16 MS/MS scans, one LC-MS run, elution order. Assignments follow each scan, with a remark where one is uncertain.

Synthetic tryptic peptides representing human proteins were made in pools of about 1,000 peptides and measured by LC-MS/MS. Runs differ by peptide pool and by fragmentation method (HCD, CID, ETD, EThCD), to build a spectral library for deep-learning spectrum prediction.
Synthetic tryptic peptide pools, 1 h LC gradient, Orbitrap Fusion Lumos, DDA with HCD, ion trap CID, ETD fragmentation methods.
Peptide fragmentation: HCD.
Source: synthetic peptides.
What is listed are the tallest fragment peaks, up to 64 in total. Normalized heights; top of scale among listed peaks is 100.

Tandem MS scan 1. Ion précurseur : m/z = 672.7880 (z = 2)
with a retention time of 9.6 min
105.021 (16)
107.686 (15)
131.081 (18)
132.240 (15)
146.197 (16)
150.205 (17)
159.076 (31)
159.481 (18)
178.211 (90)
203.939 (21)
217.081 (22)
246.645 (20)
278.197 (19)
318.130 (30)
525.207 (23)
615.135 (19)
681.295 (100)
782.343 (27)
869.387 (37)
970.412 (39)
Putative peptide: SASETSTPEHQGGG 0.90
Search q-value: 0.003; Order not shown by the fragments: S1-A2, S3-E4, P8-H10, Q11-G14
Fragment assignments: 681.295 is y7 | 970.412 is y10 | 869.387 is y9 | 159.076 is b2 | 318.130 is y4 | 782.343 is y8 | 217.081 is SE internal | 131.081 is a2

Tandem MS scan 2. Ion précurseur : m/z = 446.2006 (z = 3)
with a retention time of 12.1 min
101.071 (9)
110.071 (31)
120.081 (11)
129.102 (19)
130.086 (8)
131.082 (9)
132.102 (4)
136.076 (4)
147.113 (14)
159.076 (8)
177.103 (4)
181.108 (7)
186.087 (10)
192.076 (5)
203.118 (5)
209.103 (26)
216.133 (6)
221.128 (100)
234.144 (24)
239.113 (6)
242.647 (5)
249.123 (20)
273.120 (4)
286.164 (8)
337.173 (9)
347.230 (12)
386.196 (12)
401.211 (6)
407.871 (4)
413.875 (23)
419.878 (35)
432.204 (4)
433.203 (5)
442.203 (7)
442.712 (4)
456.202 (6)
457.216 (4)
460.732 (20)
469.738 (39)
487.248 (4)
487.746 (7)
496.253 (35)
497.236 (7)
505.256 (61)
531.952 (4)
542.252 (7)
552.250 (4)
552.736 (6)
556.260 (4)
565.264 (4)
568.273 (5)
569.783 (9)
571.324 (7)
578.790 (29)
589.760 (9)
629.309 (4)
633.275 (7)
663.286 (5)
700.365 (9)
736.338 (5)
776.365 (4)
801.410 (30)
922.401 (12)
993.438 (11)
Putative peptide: ASGQAGEGHHTGDL 0.98
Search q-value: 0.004; Order not shown by the fragments: G3-Q4, G6-E7, G8-H9, H10-D13
Fragment assignments: 110.071 is Imm-H | 922.401 is y9 | 993.438 is y10 | 131.082 is a2 | 101.071 is Imm-Q | 589.760 is y12^2 | 159.076 is b2 | 542.252 is y5 | 633.275 is y13^2 | 552.736 is y11-17^2 | 736.338 is y7 | 132.102 is y1 | 552.250 is y11-18^2

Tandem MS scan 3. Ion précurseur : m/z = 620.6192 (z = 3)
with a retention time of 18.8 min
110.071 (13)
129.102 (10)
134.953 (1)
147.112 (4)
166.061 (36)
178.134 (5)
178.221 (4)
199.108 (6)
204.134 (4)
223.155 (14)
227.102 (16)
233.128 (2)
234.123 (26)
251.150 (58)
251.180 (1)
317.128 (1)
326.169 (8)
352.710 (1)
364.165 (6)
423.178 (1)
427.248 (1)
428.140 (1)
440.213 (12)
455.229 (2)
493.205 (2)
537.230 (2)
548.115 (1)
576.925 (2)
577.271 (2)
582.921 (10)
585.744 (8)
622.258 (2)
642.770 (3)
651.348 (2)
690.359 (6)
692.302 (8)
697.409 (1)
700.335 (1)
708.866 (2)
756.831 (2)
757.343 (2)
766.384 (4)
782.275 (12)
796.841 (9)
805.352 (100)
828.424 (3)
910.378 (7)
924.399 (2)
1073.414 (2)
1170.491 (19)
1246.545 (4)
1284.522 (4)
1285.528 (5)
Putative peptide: IHPEVNPYKC(cam)EEC(cam)GK 0.99
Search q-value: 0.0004; Order not shown by the fragments: none
Fragment assignments: 805.352 is y13^2 | 251.150 is b2 | 1170.491 is y9 | 227.102 is PE internal | 223.155 is a2 | 110.071 is Imm-H | 440.213 is PEVN internal | 782.275 is y6 | 129.102 is y1-18 | 582.921 is y14^3 | 796.841 is y13-17^2 | 326.169 is PEV internal | 692.302 is y11^2 | 585.744 is y9^2 | 910.378 is y7 | 364.165 is y3 | 690.359 is b6 | 199.108 is PE-28 internal | 1285.528 is y10 13C | 204.134 is y2 | 147.112 is y1 | 1284.522 is y10 | 642.770 is y10^2 | 1073.414 is y8 | 756.831 is y12^2 | 622.258 is y5 | 493.205 is y4 | 757.343 is y12^2 13C | 537.230 is y8^2 | 700.335 is PEVNPY internal

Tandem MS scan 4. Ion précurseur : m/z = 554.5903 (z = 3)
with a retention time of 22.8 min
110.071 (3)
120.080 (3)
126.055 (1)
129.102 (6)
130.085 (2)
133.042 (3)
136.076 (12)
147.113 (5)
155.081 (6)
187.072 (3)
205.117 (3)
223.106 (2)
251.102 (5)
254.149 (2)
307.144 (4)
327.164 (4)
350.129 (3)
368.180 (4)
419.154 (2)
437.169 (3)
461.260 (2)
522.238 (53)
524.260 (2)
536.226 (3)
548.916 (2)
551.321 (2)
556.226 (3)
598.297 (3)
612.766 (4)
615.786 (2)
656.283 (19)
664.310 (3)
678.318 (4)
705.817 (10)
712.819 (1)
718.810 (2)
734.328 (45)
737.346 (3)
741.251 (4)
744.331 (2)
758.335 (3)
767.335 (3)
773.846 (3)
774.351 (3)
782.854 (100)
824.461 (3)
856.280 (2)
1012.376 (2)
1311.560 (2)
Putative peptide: PPGVSLVRDGC(cam)GC(cam)C(cam)K 0.99
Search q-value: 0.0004; Order not shown by the fragments: G10-G12
Fragment assignments: 782.854 is y14^2 | 522.238 is y14^3 | 734.328 is y13^2 | 656.283 is y11^2 | 705.817 is y12^2 | 129.102 is y1-18 | 155.081 is PG internal | 147.113 is y1 | 741.251 is y6 | 678.318 is b13^2 | 307.144 is y2 | 612.766 is y10^2 | 774.351 is y14-18^2 13C | 773.846 is y14-18^2 | 133.042 is Imm-C(cam) | 556.226 is y9^2 | 598.297 is b12^2 | 758.335 is b14^2 | 130.085 is y1-17 | 461.260 is b9^2 | 856.280 is y7 | 254.149 is PGV internal | 1012.376 is y8 | 548.916 is precursor-17^3 | 1311.560 is y11 | 551.321 is b6

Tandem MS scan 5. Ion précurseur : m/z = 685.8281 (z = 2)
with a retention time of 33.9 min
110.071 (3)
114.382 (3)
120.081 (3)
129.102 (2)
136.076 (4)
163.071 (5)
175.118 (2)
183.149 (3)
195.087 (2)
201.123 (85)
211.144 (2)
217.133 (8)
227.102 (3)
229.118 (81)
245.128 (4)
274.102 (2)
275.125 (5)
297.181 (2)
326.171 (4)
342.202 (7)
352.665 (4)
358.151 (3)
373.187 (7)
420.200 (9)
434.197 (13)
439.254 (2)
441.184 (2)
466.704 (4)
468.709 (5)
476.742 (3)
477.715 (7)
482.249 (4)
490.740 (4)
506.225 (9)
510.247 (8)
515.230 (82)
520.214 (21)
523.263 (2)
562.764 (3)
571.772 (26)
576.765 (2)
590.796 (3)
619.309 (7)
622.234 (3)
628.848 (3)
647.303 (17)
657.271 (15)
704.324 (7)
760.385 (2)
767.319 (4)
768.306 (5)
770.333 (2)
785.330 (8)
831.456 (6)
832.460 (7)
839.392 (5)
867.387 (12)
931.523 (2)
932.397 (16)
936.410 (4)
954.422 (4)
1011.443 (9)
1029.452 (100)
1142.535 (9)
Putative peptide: DILPFQHHGYSG 0.99
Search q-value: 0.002; Order not shown by the fragments: D1-I2, H8-G9, S11-G12
Fragment assignments: 1029.452 is y9 | 201.123 is a2 | 515.230 is y9^2 | 229.118 is b2 | 571.772 is y10^2 | 520.214 is y5 | 647.303 is PFQHH internal | 932.397 is y8 | 657.271 is y6 | 1142.535 is y10 | 1011.443 is y9-18 | 506.225 is y9-18^2 | 510.247 is PFQH internal | 217.133 is PF-28 internal | 785.330 is y7 | 619.309 is y11-18^2 | 342.202 is b3 | 704.324 is PFQHHG internal | 373.187 is PFQ internal | 768.306 is y7-17 | 275.125 is HH internal | 163.071 is y2 | 136.076 is Imm-Y | 245.128 is PF internal | 767.319 is y7-18 | 466.704 is y8^2 | 110.071 is Imm-H | 562.764 is y10-18^2 | 183.149 is LP-28 internal | 120.081 is Imm-F | 358.151 is HGY internal | 211.144 is LP internal | 195.087 is HG internal | 439.254 is b4 | 523.263 is b9^2

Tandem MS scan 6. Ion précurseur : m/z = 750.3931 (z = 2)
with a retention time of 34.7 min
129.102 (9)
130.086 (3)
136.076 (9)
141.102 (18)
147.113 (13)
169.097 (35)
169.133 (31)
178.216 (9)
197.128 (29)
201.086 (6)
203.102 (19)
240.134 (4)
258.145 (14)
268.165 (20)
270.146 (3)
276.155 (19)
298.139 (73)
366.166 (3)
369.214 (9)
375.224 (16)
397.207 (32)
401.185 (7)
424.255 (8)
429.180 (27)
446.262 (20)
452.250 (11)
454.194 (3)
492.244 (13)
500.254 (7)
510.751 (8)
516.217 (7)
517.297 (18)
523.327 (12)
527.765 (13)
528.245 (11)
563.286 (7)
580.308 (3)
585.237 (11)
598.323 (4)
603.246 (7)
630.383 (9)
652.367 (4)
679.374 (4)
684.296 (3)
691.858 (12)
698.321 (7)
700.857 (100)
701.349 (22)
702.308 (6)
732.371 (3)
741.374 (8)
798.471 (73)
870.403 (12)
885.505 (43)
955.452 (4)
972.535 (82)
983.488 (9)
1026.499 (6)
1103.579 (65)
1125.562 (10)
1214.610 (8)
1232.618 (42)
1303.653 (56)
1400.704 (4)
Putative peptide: VPAEMSSPALAAVEK 0.99
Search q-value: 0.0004; Order not shown by the fragments: P8-A9
Fragment assignments: 700.857 is y14^2 | 972.535 is y10 | 298.139 is PAE internal | 798.471 is y8 | 1103.579 is y11 | 1303.653 is y13 | 885.505 is y9 | 1232.618 is y12 | 169.097 is PA internal | 397.207 is b4 | 169.133 is a2 | 197.128 is b2 | 429.180 is PAEM internal | 701.349 is y14^2 13C | 268.165 is b3 | 446.262 is y4 | 276.155 is y2 | 141.102 is PA-28 internal | 517.297 is y5 | 375.224 is y3 | 258.145 is y2-18 | 147.113 is y1 | 691.858 is y14-18^2 | 870.403 is b9 | 523.327 is PALAAV internal | 528.245 is b5 | 1125.562 is b12 | 983.488 is b10 | 369.214 is a4 | 129.102 is y1-18 | 630.383 is y6 | 424.255 is PALAA internal | 1214.610 is y12-18 | 603.246 is PAEMSS internal | 516.217 is PAEMS internal | 500.254 is a5 | 201.086 is AE internal | 702.308 is b7 | 1400.704 is y14 | 684.296 is b7-18 | 130.086 is y1-17

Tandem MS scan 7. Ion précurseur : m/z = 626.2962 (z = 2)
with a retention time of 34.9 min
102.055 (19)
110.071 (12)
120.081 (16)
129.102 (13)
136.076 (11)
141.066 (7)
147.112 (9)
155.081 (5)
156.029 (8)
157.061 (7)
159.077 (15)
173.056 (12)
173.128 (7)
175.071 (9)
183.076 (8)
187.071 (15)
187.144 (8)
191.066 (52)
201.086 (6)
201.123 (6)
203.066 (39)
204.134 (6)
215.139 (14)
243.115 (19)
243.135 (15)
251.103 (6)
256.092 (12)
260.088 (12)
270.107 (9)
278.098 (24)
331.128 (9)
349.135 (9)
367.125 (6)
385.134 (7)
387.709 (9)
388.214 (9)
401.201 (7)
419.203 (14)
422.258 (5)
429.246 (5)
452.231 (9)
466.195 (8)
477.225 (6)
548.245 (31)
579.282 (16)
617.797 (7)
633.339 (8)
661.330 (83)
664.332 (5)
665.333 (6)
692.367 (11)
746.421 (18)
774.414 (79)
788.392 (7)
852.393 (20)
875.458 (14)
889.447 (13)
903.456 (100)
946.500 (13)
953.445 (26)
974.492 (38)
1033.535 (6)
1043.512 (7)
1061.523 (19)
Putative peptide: RFDEILEASDG 0.99
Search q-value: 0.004; Order not shown by the fragments: R1-D3, D10-G11
Fragment assignments: 903.456 is b7 | 661.330 is b5 | 774.414 is b6 | 191.066 is y2 | 203.066 is SD internal | 974.492 is b8 | 548.245 is b4 | 278.098 is y3 | 102.055 is Imm-E | 1061.523 is b9 | 746.421 is a6 | 120.081 is Imm-F | 159.077 is AS internal | 243.135 is EI internal | 419.203 is b3 | 215.139 is EI-28 internal | 875.458 is a7 | 946.500 is a8 | 260.088 is y3-18 | 173.056 is y2-18 | 452.231 is b7^2 | 175.071 is SD-28 internal | 349.135 is y4 | 331.128 is y4-18 | 387.709 is b6^2 | 633.339 is a5 | 183.076 is EA-18 internal | 141.066 is AS-18 internal | 401.201 is LEAS internal | 1043.512 is b9-18 | 1033.535 is a9 | 201.086 is EA internal

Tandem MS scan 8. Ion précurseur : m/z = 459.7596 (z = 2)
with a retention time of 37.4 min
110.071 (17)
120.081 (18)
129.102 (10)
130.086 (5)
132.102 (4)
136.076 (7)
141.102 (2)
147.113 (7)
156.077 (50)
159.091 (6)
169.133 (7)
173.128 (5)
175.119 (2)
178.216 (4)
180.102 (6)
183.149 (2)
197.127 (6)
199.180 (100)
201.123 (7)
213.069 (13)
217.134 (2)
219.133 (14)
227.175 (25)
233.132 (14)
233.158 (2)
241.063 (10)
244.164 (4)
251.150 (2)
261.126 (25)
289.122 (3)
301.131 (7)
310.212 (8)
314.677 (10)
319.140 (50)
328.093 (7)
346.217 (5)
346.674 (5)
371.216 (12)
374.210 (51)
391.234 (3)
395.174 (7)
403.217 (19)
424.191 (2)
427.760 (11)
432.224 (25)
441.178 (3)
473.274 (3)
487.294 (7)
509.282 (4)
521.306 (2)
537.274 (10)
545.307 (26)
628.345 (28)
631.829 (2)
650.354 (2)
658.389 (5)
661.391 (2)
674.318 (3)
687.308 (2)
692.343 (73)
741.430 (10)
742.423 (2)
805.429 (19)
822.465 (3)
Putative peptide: IIM(ox)ILYH 0.99
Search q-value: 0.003; Order not shown by the fragments: none
Fragment assignments: 199.180 is a2 | 692.343 is y5 | 374.210 is b3 | 156.077 is y1 | 319.140 is y2 | 628.345 is y5-64 | 545.307 is y4 | 227.175 is b2 | 261.126 is IM(ox) internal | 432.224 is y3 | 403.217 is y6^2 | 805.429 is y6 | 110.071 is Imm-H | 233.132 is IM(ox)-28 internal | 371.216 is y6-64^2 | 427.760 is precursor-64^2 | 741.430 is y6-64 | 314.677 is y5-64^2 | 537.274 is M(ox)ILY internal | 310.212 is b3-64 | 136.076 is Imm-Y | 487.294 is b4 | 301.131 is y2-18 | 346.674 is y5^2 | 346.217 is a3 | 742.423 is y6-64 13C

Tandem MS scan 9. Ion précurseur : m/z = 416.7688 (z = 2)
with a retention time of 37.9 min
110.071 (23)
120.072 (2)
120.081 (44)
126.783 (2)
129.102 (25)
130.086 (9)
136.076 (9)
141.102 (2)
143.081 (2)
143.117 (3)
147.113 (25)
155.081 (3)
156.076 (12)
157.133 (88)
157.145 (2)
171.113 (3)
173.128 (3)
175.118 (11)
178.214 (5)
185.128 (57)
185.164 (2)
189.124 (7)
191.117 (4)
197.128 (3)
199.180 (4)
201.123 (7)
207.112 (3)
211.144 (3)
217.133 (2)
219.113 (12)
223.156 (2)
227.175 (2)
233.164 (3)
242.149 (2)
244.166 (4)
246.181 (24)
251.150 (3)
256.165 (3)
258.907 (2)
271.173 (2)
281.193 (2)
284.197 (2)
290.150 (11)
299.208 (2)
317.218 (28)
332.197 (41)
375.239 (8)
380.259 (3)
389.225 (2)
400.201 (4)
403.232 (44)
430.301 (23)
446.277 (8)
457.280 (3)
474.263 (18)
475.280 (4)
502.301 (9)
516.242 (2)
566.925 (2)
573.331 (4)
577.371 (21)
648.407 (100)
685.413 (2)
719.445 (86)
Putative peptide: LAAFLAVK 0.99
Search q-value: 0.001; Order not shown by the fragments: none
Fragment assignments: 648.407 is y6 | 157.133 is a2 | 719.445 is y7 | 185.128 is b2 | 120.081 is Imm-F | 403.232 is b4 | 332.197 is AFL internal | 317.218 is y3 | 147.113 is y1 | 129.102 is y1-18 | 246.181 is y2 | 430.301 is y4 | 577.371 is y5 | 219.113 is AF internal | 290.150 is AAF internal | 130.086 is y1-17 | 375.239 is a4 | 191.117 is AF-28 internal | 256.165 is b3 | 143.117 is AV-28 internal | 171.113 is AV internal | 284.197 is LAV internal | 143.081 is AA internal | 299.208 is y3-18

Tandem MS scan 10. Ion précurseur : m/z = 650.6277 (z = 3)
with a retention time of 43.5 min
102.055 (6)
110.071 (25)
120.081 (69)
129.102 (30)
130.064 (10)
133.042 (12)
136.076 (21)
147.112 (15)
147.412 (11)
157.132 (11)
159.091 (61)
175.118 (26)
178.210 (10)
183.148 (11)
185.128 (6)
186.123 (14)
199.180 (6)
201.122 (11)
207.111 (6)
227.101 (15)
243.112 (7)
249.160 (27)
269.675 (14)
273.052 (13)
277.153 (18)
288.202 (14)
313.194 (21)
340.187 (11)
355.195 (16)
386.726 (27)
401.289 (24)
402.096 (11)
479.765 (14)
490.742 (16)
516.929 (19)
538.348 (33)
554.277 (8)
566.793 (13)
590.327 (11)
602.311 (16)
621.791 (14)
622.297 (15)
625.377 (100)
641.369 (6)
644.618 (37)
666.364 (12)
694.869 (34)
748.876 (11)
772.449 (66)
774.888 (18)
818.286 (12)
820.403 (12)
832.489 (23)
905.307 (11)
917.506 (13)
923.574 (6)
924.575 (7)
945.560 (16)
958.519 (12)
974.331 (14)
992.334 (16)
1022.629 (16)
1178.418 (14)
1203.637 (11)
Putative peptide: C(pyrocam)EEC(cam)GKASSWFSHLIR 0.75
Fragment assignments: 625.377 is y5 | 120.081 is Imm-F | 772.449 is y6 | 159.091 is Imm-W | 644.618 is precursor-18^3 | 694.869 is y12^2 | 538.348 is y4 | 386.726 is y6^2 | 175.118 is y1 | 110.071 is Imm-H | 401.289 is y3 | 313.194 is y5^2 | 516.929 is y13^3 | 774.888 is y13^2 | 992.334 is b9 | 602.311 is y10^2 | 974.331 is b9-18 | 186.123 is GK internal | 1178.418 is b10 | 269.675 is y4^2 | 288.202 is y2 | 479.765 is y7^2 | 273.052 is b2 | 566.793 is y9^2 | 958.519 is y7 | 666.364 is y11^2 | 133.042 is Imm-C(cam) | 818.286 is b7 | 1203.637 is y10 | 402.096 is b3 | 905.307 is b8 | 102.055 is Imm-E

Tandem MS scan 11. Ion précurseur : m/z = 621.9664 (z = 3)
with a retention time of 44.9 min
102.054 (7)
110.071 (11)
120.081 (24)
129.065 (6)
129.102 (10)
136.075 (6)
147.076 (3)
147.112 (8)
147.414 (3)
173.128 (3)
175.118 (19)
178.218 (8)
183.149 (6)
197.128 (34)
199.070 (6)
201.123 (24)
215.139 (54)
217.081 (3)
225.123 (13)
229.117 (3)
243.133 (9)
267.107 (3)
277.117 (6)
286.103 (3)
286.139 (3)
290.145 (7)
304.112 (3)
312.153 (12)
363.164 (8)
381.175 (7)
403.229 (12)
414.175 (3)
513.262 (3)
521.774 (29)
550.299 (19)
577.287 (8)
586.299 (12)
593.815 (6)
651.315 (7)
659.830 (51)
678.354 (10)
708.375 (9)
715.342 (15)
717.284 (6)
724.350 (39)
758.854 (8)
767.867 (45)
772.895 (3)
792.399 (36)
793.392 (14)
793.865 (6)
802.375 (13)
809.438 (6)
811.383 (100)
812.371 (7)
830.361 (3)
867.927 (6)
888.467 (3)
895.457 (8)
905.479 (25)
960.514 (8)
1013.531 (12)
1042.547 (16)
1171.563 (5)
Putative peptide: ELSSEFEHLNQFLDR 0.99
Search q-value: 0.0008; Order not shown by the fragments: none
Fragment assignments: 811.383 is y13^2 | 215.139 is a2 | 659.830 is y10^2 | 767.867 is y12^2 | 724.350 is y11^2 | 792.399 is y6 | 521.774 is y8^2 | 905.479 is y7 | 201.123 is LS internal | 120.081 is Imm-F | 175.118 is y1 | 550.299 is y4 | 1042.547 is y8 | 715.342 is y11-18^2 | 793.392 is y6 13C | 225.123 is b2-18 | 802.375 is y13-18^2 | 403.229 is y3 | 312.153 is b3-18 | 586.299 is y9^2 | 110.071 is Imm-H | 678.354 is y5 | 243.133 is b2 | 758.854 is y12-18^2 | 577.287 is y9-18^2 | 102.054 is a1 | 651.315 is y10-17^2 | 290.145 is y2 | 867.927 is y14^2 | 199.070 is SE-18 internal | 277.117 is EF internal | 414.175 is FEH internal | 217.081 is SE internal | 888.467 is y7-17 | 513.262 is y8-17^2 | 173.128 is LS-28 internal | 229.117 is LD internal | 304.112 is SSE internal | 267.107 is EH internal | 286.103 is SSE-18 internal

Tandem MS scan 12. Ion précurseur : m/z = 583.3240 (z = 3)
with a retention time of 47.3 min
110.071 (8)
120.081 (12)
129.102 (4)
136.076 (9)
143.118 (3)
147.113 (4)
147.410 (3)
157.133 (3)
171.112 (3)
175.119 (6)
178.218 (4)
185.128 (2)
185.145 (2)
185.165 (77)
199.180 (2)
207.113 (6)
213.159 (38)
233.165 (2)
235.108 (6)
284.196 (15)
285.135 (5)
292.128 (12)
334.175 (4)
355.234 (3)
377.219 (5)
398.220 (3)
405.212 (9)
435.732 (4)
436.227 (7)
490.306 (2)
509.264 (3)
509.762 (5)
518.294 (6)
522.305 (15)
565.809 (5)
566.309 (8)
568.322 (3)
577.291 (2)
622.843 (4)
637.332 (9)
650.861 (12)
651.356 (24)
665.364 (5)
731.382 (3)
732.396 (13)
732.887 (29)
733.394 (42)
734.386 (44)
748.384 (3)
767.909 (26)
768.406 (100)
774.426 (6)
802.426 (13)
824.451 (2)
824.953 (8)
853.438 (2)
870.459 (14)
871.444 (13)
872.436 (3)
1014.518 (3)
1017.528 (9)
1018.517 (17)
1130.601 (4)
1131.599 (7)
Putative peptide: VIAYGLLFHPN(deam)AYLR 0.99
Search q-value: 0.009; Order not shown by the fragments: A12-L14
Fragment assignments: 768.406 is y13^2 | 185.165 is a2 | 734.386 is y6 | 733.394 is y12^2 13C | 213.159 is b2 | 732.887 is y12^2 | 651.356 is y11^2 | 1018.517 is y8 | 284.196 is b3 | 522.305 is y4 | 871.444 is y7 | 120.081 is Imm-F | 292.128 is AYG internal | 136.076 is Imm-Y | 637.332 is y5 | 405.212 is IAYG internal | 824.953 is y14^2 | 566.309 is y9^2 | 110.071 is Imm-H | 436.227 is y7^2 | 1131.599 is y9 | 175.119 is y1 | 207.113 is AY-28 internal | 235.108 is AY internal | 509.762 is y8^2 | 285.135 is FH internal | 334.175 is YGL internal | 622.843 is y10^2 | 143.118 is GL-28 internal | 157.133 is IA-28 internal | 872.436 is y7 13C | 171.112 is GL internal | 398.220 is LFH internal | 185.128 is IA internal

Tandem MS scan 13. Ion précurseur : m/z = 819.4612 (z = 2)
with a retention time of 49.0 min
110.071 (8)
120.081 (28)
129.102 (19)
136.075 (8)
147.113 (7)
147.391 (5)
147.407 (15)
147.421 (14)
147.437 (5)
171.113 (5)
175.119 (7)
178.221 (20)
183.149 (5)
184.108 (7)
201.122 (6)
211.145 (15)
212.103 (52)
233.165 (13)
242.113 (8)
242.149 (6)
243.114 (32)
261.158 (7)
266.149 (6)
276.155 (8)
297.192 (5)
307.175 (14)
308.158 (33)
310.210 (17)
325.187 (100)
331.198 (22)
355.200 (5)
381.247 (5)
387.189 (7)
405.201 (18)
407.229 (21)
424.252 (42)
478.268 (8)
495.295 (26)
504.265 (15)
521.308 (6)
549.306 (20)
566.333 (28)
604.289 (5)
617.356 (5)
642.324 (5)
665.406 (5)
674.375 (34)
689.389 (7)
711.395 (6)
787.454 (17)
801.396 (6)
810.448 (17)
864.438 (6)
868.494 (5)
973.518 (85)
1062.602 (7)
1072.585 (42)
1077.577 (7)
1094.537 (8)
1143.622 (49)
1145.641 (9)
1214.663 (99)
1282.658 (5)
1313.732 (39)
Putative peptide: NPLVAAVGEIGLVEEK 0.99
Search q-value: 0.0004; Order not shown by the fragments: N1-P2, G8-E9
Fragment assignments: 325.187 is b3 | 1214.663 is y12 | 973.518 is y9 | 212.103 is b2 | 1143.622 is y11 | 424.252 is b4 | 1072.585 is y10 | 1313.732 is y13 | 674.375 is y6 | 308.158 is b3-17 | 566.333 is b6 | 495.295 is b5 | 407.229 is b4-17 | 549.306 is b6-17 | 129.102 is y1-18 | 405.201 is y3 | 810.448 is precursor-18^2 | 787.454 is y7 | 310.210 is PLV internal | 504.265 is y4 | 211.145 is PL internal | 307.175 is b3-18 | 276.155 is y2 | 478.268 is b5-17 | 147.113 is y1 | 387.189 is y3-18 | 184.108 is a2 | 242.149 is VAA internal | 381.247 is PLVA internal | 183.149 is PL-28 internal | 665.406 is b7 | 297.192 is a3 | 171.113 is VA internal | 617.356 is y5

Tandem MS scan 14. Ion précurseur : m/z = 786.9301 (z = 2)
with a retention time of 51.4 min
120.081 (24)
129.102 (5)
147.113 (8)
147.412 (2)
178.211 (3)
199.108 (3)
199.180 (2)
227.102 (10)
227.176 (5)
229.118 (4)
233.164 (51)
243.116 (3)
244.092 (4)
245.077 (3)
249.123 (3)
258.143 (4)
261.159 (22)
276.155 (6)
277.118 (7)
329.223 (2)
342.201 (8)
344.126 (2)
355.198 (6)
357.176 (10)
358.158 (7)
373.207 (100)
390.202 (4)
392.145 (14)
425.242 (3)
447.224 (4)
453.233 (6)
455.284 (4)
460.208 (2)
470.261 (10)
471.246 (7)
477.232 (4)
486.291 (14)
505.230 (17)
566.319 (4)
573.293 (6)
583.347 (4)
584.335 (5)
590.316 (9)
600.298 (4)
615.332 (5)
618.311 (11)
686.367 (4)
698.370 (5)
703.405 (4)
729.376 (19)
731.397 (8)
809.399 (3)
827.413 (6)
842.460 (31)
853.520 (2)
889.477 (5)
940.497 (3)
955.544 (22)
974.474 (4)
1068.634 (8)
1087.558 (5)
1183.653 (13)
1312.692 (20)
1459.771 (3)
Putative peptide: LFEDLLLNEIPEK 0.99
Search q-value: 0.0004; Order not shown by the fragments: none
Fragment assignments: 373.207 is y3 | 233.164 is a2 | 842.460 is y7 | 120.081 is Imm-F | 955.544 is y8 | 261.159 is b2 | 1312.692 is y11 | 729.376 is y6 | 505.230 is b4 | 486.291 is y4 | 392.145 is FED internal | 1183.653 is y10 | 618.311 is b5 | 470.261 is LLNE internal | 357.176 is LNE internal | 227.102 is PE internal | 590.316 is a5 | 731.397 is b6 | 1068.634 is y9 | 342.201 is DLL internal | 147.113 is y1 | 471.246 is EDLL internal | 358.158 is EDL internal | 277.118 is FE internal | 276.155 is y2 | 355.198 is y3-18 | 1087.558 is b9 | 129.102 is y1-18 | 615.332 is y5 | 227.176 is LL internal | 703.405 is a6 | 390.202 is b3 | 477.232 is a4 | 244.092 is NE internal | 258.143 is y2-18 | 455.284 is DLLL internal | 229.118 is DL internal | 600.298 is b5-18 | 1459.771 is y12 | 199.108 is PE-28 internal | 245.077 is ED internal | 249.123 is FE-28 internal | 199.180 is LL-28 internal

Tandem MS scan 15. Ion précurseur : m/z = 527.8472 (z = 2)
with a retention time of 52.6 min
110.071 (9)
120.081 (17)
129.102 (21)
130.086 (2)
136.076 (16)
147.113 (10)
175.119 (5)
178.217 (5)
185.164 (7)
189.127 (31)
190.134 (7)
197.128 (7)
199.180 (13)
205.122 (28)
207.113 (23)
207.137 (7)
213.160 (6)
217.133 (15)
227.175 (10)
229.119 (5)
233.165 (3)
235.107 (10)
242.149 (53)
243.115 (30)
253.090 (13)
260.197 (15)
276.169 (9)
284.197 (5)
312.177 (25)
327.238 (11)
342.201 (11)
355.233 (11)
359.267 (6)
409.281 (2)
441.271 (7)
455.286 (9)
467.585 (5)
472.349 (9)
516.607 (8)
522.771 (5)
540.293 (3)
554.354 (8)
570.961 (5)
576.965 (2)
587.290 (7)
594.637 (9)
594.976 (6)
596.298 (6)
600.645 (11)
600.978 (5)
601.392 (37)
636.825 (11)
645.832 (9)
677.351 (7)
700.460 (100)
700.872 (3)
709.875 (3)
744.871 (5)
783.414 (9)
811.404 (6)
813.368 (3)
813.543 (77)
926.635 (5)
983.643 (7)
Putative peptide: AGLLVELVLK 0.99
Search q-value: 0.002; Order not shown by the fragments: none
Fragment assignments: 700.460 is y6 | 813.543 is y7 | 242.149 is b3 | 601.392 is y5 | 129.102 is y1-18 | 260.197 is y2 | 327.238 is a4 | 342.201 is LVE internal | 355.233 is b4 | 147.113 is y1 | 472.349 is y4 | 455.286 is LLVE internal | 441.271 is VELV internal | 983.643 is y9 | 359.267 is y3 | 926.635 is y8 | 284.197 is GLL internal | 130.086 is y1-17

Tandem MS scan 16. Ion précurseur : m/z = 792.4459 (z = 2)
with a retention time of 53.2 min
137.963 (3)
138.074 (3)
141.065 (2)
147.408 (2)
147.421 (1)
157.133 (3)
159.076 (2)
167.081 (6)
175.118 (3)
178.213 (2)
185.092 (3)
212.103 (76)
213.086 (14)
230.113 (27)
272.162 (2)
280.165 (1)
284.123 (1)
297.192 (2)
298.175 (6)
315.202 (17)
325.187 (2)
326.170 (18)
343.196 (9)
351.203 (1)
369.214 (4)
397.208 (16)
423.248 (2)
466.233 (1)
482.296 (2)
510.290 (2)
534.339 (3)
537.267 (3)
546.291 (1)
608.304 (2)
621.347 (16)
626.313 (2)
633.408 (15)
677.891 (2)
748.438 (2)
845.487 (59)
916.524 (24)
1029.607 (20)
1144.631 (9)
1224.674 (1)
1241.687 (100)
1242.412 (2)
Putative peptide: ASALPDLAPDVFVLR 0.99
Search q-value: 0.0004; Order not shown by the fragments: A1-S2, F12-L14
Fragment assignments: 1241.687 is y11 | 212.103 is b3-18 | 845.487 is y7 | 230.113 is b3 | 916.524 is y8 | 1029.607 is y9 | 326.170 is LPD internal | 315.202 is a4 | 397.208 is ALPD internal | 621.347 is y11^2 | 633.408 is y5 | 213.086 is PD internal | 343.196 is b4 | 1144.631 is y10 | 369.214 is SALP internal | 185.092 is PD-28 internal | 175.118 is y1 | 534.339 is y4 | 537.267 is b6-18 | 272.162 is SAL internal | 325.187 is b4-18 | 159.076 is b2 | 677.891 is y12^2 | 141.065 is b2-18 | 423.248 is y7^2 | 748.438 is y6 | 284.123 is APD internal